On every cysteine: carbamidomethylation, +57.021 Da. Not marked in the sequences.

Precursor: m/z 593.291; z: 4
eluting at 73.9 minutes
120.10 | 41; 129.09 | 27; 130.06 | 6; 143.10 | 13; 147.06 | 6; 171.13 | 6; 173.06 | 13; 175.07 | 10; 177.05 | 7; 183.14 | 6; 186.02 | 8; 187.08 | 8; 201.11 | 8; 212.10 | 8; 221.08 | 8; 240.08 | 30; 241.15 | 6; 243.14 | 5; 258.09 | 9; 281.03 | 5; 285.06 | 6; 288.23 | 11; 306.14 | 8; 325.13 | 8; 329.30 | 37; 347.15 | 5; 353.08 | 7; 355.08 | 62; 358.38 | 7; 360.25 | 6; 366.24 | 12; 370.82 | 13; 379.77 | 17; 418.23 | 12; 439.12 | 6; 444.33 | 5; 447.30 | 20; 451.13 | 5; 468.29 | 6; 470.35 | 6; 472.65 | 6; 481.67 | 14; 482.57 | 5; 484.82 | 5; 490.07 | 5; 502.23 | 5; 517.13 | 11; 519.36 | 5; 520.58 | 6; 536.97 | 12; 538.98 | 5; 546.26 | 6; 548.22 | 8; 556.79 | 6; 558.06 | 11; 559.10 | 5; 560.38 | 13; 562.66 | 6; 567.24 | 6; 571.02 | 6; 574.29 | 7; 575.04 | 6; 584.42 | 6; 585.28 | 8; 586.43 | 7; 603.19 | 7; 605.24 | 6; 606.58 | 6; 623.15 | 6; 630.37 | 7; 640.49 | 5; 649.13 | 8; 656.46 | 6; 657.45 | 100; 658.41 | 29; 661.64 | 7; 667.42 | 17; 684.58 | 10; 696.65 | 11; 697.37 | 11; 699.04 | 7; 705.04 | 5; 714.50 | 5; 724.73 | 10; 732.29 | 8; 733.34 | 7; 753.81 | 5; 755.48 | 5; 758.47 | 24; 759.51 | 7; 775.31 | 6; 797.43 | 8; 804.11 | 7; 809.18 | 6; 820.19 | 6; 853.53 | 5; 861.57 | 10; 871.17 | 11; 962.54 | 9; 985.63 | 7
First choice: EQIDLHWDADGQGFTPLSGKR
Estimated confidence: very high
PTMs: none | Theoretical neutral mass: 2369.1400 Da | Measured neutral mass: 2369.135 Da | Order taken from the database: E1-Q2, I3-D10, G11-Q12, G13-F14, G19-K20
Fragment matches: 120.10 -> imm. F, 175.07 -> y1, 240.08 -> b2-18, 258.09 -> b2, 329.30 -> y6^2, 360.25 -> y3, 379.77 -> y7^2, 447.30 -> y4, 536.97 -> y10-18^2, 560.38 -> y5, 574.29 -> y11^2, 657.45 -> y6, 658.41 -> y6 iso1, 667.42 -> y13^2 or y18^3, 758.47 -> y7, 759.51 -> y7 iso1, 962.54 -> y9

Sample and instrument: Organisms in this study: Rhizobium sp. Leaf68 and Sphingomonas sp. Leaf257. enzyme=trypsin. Instrument: Orbitrap Fusion; fragmentation: HCD. MS2 resolution: low (0.5 m/z tolerance).